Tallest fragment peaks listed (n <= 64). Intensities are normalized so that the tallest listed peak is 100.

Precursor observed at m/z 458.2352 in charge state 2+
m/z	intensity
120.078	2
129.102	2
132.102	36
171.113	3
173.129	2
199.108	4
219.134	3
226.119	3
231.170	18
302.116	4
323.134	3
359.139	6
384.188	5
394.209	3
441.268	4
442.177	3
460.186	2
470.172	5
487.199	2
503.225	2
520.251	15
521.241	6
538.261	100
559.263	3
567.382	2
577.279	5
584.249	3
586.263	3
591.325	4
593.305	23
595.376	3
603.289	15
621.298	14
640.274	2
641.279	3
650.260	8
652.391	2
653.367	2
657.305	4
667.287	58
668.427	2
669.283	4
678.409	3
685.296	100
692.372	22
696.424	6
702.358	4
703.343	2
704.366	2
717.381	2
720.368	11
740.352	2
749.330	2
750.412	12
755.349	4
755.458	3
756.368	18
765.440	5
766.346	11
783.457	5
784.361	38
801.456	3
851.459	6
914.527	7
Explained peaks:
mz,ion
132.102,y1
171.113,a2
199.108,b2
226.119,internal PQ
231.170,y2
302.116,internal PGM[+15.9949]
359.139,internal GPGM[+15.9949]
384.188,b4
520.251,b6-H2O
538.261,b6
584.249,internal PQGPGM[+15.9949]
621.298,b7-CH4SO
657.305,a7
667.287,b7-H2O
685.296,b7
720.368,b8-CH4SO
750.412,y8-CH4SO
756.368,a8
784.361,b8
Suggested sequence: TPQGPGM[+15.9949]VL
Posterior probability: 50%
Competing matches: QPTGWDVL 40%
Different peptides fit this precursor.
Neutral mass: 914.456 Da

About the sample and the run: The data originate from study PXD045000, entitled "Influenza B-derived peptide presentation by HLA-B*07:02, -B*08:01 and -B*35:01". Sample source (organism): Homo sapiens. Sample conditions: strain: C1R.B*07:02; material: B-lymphoblastoid cells; genotype: transfected with HLA-B*07:02; treatment: uninfected; extract: HLA class I peptides immunopurified with W6/32 antibody; fraction: pool 7. Proteolytic digestion was not part of the sample preparation. Mass spectrometer: Q Exactive.